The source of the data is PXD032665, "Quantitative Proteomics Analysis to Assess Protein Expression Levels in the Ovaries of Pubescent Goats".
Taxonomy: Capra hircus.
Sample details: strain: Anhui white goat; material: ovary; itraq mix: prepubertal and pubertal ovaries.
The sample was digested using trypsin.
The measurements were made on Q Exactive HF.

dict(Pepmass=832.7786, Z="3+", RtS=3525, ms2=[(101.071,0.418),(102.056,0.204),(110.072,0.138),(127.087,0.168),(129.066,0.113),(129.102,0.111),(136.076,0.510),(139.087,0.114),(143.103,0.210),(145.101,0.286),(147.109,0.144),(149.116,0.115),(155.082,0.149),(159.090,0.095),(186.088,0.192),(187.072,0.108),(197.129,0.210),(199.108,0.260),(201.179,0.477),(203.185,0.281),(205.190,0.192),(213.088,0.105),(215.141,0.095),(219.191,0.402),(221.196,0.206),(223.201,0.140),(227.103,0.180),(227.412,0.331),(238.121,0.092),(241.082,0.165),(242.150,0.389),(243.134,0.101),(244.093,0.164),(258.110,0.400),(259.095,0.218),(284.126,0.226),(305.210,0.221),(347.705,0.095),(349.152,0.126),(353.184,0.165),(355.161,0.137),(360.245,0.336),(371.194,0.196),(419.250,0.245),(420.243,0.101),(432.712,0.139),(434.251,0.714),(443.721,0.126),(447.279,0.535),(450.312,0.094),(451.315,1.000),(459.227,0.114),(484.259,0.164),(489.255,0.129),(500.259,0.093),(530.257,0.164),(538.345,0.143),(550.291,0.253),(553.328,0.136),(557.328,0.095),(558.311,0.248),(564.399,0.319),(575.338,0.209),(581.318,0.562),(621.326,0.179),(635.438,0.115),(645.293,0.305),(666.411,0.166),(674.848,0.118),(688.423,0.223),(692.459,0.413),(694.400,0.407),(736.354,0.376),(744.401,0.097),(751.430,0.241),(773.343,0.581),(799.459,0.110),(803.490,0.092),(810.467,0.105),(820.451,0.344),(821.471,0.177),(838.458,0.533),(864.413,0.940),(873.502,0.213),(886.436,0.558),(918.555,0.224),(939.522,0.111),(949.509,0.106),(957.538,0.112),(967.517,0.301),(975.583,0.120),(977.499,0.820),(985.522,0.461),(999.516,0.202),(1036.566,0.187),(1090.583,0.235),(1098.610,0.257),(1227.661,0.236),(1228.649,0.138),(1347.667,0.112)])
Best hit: [+304.2054]-EFIGSFLEM[+15.9949]FGPEGALK[+304.2054] 99%
Modifications: an iTRAQ 8-plex tag on the N-terminus, oxidation on M9 and an iTRAQ 8-plex tag on K17
Explained intensity: 33%
Cleavages seen: 14 of 16
Protein match: choline-phosphate cytidylyltransferase (PCYT1A, A0A452F7J3)
Protein positions: 284-300
Protein's organism: Capra hircus
Order taken from the database: M9-F10, P12-E13
Peak identities: imm. E = 102.056, int(GAL) = 242.150, int(GPE) = 284.126, whole tag = 305.210, int(PEGA) = 355.161, b1 = 434.251, y1 = 451.315, a2 = 553.328, y2 = 564.399, b2 = 581.318, y3 = 635.438, a3 = 666.411, y4 = 692.459, b3 = 694.400, b4 = 751.430, y5-H2O = 803.490, a5 = 810.467, b5-H2O = 820.451, b5 = 838.458, y6 = 918.555, y15-H2O++ = 949.509, b6-H2O = 967.517, y7 = 975.583, b6 = 985.522, b7 = 1098.610, b8 = 1227.661